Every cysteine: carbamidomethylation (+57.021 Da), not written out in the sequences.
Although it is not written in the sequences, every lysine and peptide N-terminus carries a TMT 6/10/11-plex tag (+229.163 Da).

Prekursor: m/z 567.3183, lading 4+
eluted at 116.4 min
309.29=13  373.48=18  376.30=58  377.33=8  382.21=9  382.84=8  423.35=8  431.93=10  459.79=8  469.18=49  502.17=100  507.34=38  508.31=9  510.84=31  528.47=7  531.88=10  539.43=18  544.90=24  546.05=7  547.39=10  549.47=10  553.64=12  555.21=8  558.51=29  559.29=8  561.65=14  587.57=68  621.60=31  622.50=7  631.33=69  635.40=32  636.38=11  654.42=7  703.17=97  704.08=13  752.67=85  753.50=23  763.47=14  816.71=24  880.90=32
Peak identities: b9(2+) 703.17, b10(2+) 752.67, y1 376.30, y2 507.34, b12(2+) 880.90, y3 635.40, b8(2+) 621.60, b11(2+) 816.71, y4 763.47, y3 M+1 636.38, y5(2+) 431.93, y4(2+) 382.21, y2 M+1 508.31, y1 M+1 377.33, b7(2+) 528.47
Best hit: RPTFVPQWYVQQMK (confident, 99%)
Modified residues: only the fixed ones
Formula: C101[13C]8H166N24[15N]2O24S
Calculated mass: 2265.2498 Da
Backbone bonds with an ion: 7 of 13
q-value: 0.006
From protein: Zinc finger CCCH-type antiviral protein 1 (ZC3HAV1, Q7Z2W4)
Protein positions: 682-695
Organism: Homo sapiens
Neutral mass: 2265.244 Da
Residues the ladder does not order: R1-Q7

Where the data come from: The sample comes from Homo sapiens. The protease here was trypsin. Instrument used: Orbitrap Fusion Lumos. Fragmentation used: CID. The fragment scans are low resolution (about ±0.5 m/z).